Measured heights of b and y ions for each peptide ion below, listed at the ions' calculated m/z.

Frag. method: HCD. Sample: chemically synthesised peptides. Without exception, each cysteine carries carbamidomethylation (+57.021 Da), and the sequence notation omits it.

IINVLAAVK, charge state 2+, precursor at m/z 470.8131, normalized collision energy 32
147.113 ... 21% <y1>;
227.175 ... 3% <b2>;
246.181 ... 1% <y2>;
251.173 ... 1% <y5^2+>;
300.708 ... 1% <y6^2+>;
341.218 ... 39% <b3>;
388.255 ... 1% <y4>;
440.287 ... 9% <b4>;
553.371 ... 1% <b5>;
600.408 ... 23% <y6>;
714.451 ... 100% <y7>;
827.535 ... 4% <y8>

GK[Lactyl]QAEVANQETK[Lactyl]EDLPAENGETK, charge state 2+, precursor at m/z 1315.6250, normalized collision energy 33
248.160 ... 14% <y2>;
258.145 ... 35% <b2>;
386.203 ... 30% <b3>;
434.225 ... 14% <y4>;
457.241 ... 17% <b4>;
548.267 ... 27% <y5>;
677.310 ... 13% <y6>;
845.400 ... 100% <y8>;
958.484 ... 24% <y9>;
1202.554 ... 14% <y11>

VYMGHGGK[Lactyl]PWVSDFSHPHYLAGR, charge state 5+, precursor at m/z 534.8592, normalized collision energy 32
175.119 ... 16% <y1>;
232.140 ... 5% <y2>;
263.139 ... 13% <b2>;
290.166 ... 1% <y5^2+>;
294.634 ... 1% <b5^2+>;
301.478 ... 4% <b8^3+>;
303.178 ... 12% <y3>;
323.144 ... 2% <b6^2+>;
358.696 ... 2% <y6^2+>;
395.855 ... 9% <b10^3+>;
407.222 ... 10% <y7^2+>;
416.262 ... 11% <y4>;
433.879 ... 8% <y11^3+>;
451.201 ... 9% <b4>;
451.713 ... 4% <b8^2+>;
462.890 ... 2% <y12^3+>;
475.751 ... 10% <y8^2+>;
500.239 ... 4% <b9^2+>;
519.267 ... 14% <y9^2+>;
579.325 ... 8% <y5>;
590.290 ... 7% <y15^3+>;
592.802 ... 18% <y10^2+>;
593.279 ... 31% <b10^2+>;
642.813 ... 4% <b11^2+>;
650.315 ... 23% <y11^2+>;
652.302 ... 65% <b17^3+>;
686.329 ... 4% <b12^2+>;
693.831 ... 100% <y12^2+>;
740.696 ... 2% <y19^3+>;
743.365 ... 22% <y13^2+>;
743.843 ... 2% <b13^2+>;
752.342 ... 1% <b19^3+>;
759.703 ... 4% <y20^3+>;
803.383 ... 1% <y21^3+>;
813.437 ... 54% <y7>;
836.405 ... 2% <y14^2+>;
884.931 ... 5% <y15^2+>;
902.419 ... 17% <b8>;
929.422 ... 1% <b16^2+>;
950.495 ... 5% <y8>;
999.472 ... 1% <b9>;
1037.528 ... 4% <y9>;
1184.596 ... 1% <y10>;
1185.551 ... 1% <b10>;
1485.723 ... 1% <y13>

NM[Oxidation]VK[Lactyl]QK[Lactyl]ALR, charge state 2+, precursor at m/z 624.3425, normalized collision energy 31
175.119 ... 44% <y1>;
262.086 ... 100% <b2>;
288.203 ... 16% <y2>;
344.211 ... 1% <y5^2+>;
359.240 ... 30% <y3>;
361.154 ... 20% <b3>;
444.269 ... 13% <y6^2+>;
480.745 ... 1% <b7^2+>;
493.803 ... 5% <y7^2+>;
561.270 ... 8% <b4>;
567.321 ... 3% <y8^2+>;
687.415 ... 64% <y5>;
689.329 ... 3% <b5>;
887.531 ... 94% <y6>;
889.445 ... 3% <b6>;
960.482 ... 1% <b7>;
986.599 ... 73% <y7>

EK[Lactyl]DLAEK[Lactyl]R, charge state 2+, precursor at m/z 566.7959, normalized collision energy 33
175.119 ... 36% <y1>;
330.166 ... 10% <b2>;
375.235 ... 35% <y2>;
445.193 ... 6% <b3>;
502.275 ... 1% <y7^2+>;
504.278 ... 34% <y3>;
558.277 ... 6% <b4>;
575.315 ... 68% <y4>;
688.399 ... 40% <y5>;
803.426 ... 100% <y6>;
1003.542 ... 3% <y7>

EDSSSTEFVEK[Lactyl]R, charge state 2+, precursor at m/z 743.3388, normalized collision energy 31
175.119 ... 100% <y1>;
245.077 ... 18% <b2>;
332.109 ... 8% <b3>;
375.235 ... 20% <y2>;
419.141 ... 2% <b4>;
490.756 ... 5% <y7^2+>;
504.278 ... 33% <y3>;
603.346 ... 24% <y4>;
607.221 ... 3% <b6>;
750.414 ... 39% <y5>;
879.457 ... 25% <y6>;
980.505 ... 42% <y7>;
1067.537 ... 33% <y8>;
1154.569 ... 15% <y9>;
1241.601 ... 17% <y10>

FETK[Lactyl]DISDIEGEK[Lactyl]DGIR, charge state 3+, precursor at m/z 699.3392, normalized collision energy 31
175.119 ... 59% <y1>;
277.118 ... 7% <b2>;
288.203 ... 26% <y2>;
330.687 ... 1% <y5^2+>;
345.224 ... 32% <y3>;
378.166 ... 4% <b3>;
423.719 ... 4% <y7^2+>;
447.216 ... 2% <b7^2+>;
460.251 ... 17% <y4>;
488.241 ... 100% <y8^2+>;
544.783 ... 14% <y9^2+>;
578.282 ... 8% <b4>;
602.296 ... 1% <y10^2+>;
660.367 ... 13% <y5>;
693.309 ... 19% <b5>;
789.410 ... 10% <y6>;
806.393 ... 4% <b6>;
846.432 ... 57% <y7>;
859.926 ... 1% <y14^2+>;
893.425 ... 2% <b7>;
975.474 ... 27% <y8>;
1008.452 ... 21% <b8>;
1203.585 ... 3% <y10>;
1290.617 ... 5% <y11>

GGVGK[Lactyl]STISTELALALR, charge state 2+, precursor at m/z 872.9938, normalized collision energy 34
115.050 ... 4% <b2>;
175.119 ... 17% <y1>;
214.119 ... 14% <b3>;
271.140 ... 7% <b4>;
288.203 ... 6% <y2>;
359.240 ... 11% <y3>;
471.256 ... 12% <b5>;
472.324 ... 6% <y4>;
543.361 ... 10% <y5>;
594.353 ... 2% <y11^2+>;
656.445 ... 13% <y6>;
659.336 ... 3% <b7>;
785.488 ... 9% <y7>;
886.536 ... 20% <y8>;
973.568 ... 97% <y9>;
1086.652 ... 38% <y10>;
1187.699 ... 45% <y11>;
1274.731 ... 100% <y12>;
1474.848 ... 5% <y13>;
1531.869 ... 10% <y14>

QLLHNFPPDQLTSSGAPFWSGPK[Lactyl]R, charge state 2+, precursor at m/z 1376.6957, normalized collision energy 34
175.119 ... 100% <y1>;
242.150 ... 52% <b2>;
355.234 ... 37% <b3>;
529.309 ... 36% <y4>;
606.336 ... 60% <b5>;
616.341 ... 58% <y5>;
753.404 ... 58% <b6>;
802.421 ... 38% <y6>;
1000.497 ... 51% <y18^2+>;
1046.542 ... 66% <y8>;
1174.600 ... 55% <y10>;
1199.582 ... 25% <y21^2+>;
1261.632 ... 32% <y11>;
1348.664 ... 49% <y12>;
1690.855 ... 58% <y15>

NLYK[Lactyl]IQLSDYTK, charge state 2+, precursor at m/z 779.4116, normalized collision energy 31
147.113 ... 29% <y1>;
228.134 ... 82% <b2>;
248.160 ... 23% <y2>;
391.198 ... 53% <b3>;
411.224 ... 34% <y3>;
427.716 ... 1% <y7^2+>;
526.251 ... 26% <y4>;
584.316 ... 6% <y9^2+>;
591.314 ... 14% <b4>;
613.283 ... 41% <y5>;
665.848 ... 3% <y10^2+>;
704.398 ... 3% <b5>;
722.390 ... 2% <y11^2+>;
726.367 ... 29% <y6>;
832.456 ... 2% <b6>;
854.425 ... 52% <y7>;
967.509 ... 100% <y8>;
1167.626 ... 54% <y9>;
1330.689 ... 41% <y10>

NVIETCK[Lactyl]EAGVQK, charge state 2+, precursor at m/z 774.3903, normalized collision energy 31
147.113 ... 44% <y1>;
214.119 ... 100% <b2>;
275.171 ... 14% <y2>;
316.174 ... 3% <y6^2+>;
327.203 ... 38% <b3>;
374.240 ... 6% <y3>;
431.261 ... 21% <y4>;
502.298 ... 31% <y5>;
557.293 ... 12% <b5>;
587.774 ... 6% <b10^2+>;
611.293 ... 6% <y10^2+>;
631.341 ... 11% <y6>;
831.457 ... 16% <y7>;
1117.519 ... 3% <b9>;
1401.668 ... 3% <b12>

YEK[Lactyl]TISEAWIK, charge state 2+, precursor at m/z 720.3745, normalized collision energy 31
147.113 ... 100% <y1>;
260.197 ... 74% <y2>;
293.113 ... 11% <b2>;
354.184 ... 3% <b5^2+>;
446.276 ... 15% <y3>;
493.229 ... 57% <b3>;
517.313 ... 25% <y4>;
574.322 ... 7% <y9^2+>;
594.277 ... 9% <b4>;
646.356 ... 14% <y5>;
707.361 ... 10% <b5>;
733.388 ... 39% <y6>;
846.472 ... 14% <y7>;
947.520 ... 94% <y8>;
1147.636 ... 20% <y9>;
1293.636 ... 6% <b10>

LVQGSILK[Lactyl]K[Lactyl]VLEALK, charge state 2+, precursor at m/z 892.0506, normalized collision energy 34
147.113 ... 38% <y1>;
213.160 ... 58% <b2>;
260.197 ... 30% <y2>;
331.234 ... 58% <y3>;
341.218 ... 24% <b3>;
398.240 ... 12% <b4>;
460.277 ... 57% <y4>;
485.272 ... 11% <b5>;
536.834 ... 7% <y8^2+>;
556.340 ... 3% <b9^2+>;
573.361 ... 66% <y5>;
593.376 ... 3% <y9^2+>;
598.356 ... 7% <b6>;
672.429 ... 65% <y6>;
693.434 ... 3% <y11^2+>;
711.440 ... 3% <b7>;
872.545 ... 95% <y7>;
911.556 ... 6% <b8>;
1072.661 ... 100% <y8>;
1111.672 ... 9% <b9>;
1185.745 ... 98% <y9>;
1210.741 ... 3% <b10>;
1298.829 ... 32% <y10>;
1385.861 ... 25% <y11>;
1442.883 ... 67% <y12>;
1570.941 ... 20% <y13>